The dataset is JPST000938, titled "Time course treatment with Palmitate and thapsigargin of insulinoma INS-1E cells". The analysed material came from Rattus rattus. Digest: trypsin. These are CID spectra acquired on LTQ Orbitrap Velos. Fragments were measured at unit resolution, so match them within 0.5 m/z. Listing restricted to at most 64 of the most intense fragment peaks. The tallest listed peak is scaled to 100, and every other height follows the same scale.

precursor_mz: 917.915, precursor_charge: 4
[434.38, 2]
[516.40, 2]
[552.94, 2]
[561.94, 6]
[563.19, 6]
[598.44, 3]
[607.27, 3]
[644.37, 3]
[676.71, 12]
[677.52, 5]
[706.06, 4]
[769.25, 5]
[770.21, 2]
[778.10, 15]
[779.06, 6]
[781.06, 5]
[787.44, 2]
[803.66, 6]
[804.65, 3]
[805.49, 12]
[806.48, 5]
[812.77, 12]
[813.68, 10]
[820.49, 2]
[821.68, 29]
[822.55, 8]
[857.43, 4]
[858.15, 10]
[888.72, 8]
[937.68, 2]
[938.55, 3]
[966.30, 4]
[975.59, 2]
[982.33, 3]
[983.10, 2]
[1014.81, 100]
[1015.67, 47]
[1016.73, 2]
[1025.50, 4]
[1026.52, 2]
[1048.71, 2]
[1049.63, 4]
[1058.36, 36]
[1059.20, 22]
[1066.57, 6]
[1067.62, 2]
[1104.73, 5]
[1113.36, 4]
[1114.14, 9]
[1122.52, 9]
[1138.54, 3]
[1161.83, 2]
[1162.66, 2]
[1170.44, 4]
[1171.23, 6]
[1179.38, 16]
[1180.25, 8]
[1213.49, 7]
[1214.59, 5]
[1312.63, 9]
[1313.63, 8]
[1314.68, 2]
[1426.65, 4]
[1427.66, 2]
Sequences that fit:
1. [+304.2054]-EELETC[+57.0215]M[+15.9949]VNQSPGC[+57.0215]PDYSILSFM[+15.9949]GAFHGR (0.99)
Modifications: an iTRAQ 8-plex tag on the N-terminus, carbamidomethylation on C6, oxidation on M7, carbamidomethylation on C14 and oxidation on M23 | Theoretical neutral mass: 3667.6358 Da | Intensity explained: 54% | Bond coverage: 15 of 28 | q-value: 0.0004 | From protein: 4-aminobutyrate aminotransferase, mitochondrial (Abat, P50554) | Position in protein: 192-220 | Precursor neutral mass: 3667.631 Da | Residues the ladder does not order: E2-E4, T5-C6, P12-G13, P15-I19, F22-M23, G24-A25, F26-R29
Identified fragments: 1014.81 y18²⁺, 1058.36 y19²⁺, 821.68 b11²⁺, 1179.38 y21²⁺, 778.10 b10²⁺, 805.49 b4, 676.71 y18³⁺ or b3, 1312.63 b8, 1313.63 b8 M+1, 1213.49 b7, 1066.57 b6, 1214.59 b7 M+1, 806.48 b4 M+1, 1426.65 b9, 1025.50 y9, 857.43 y15²⁺, 1138.54 y10, 644.37 y6, 938.55 y8, 1067.62 b6 M+1, 787.44 b4-H2O, 434.38 b1, 937.68 y16²⁺, 1026.52 y9 M+1, 1427.66 b9 M+1, 516.40 y4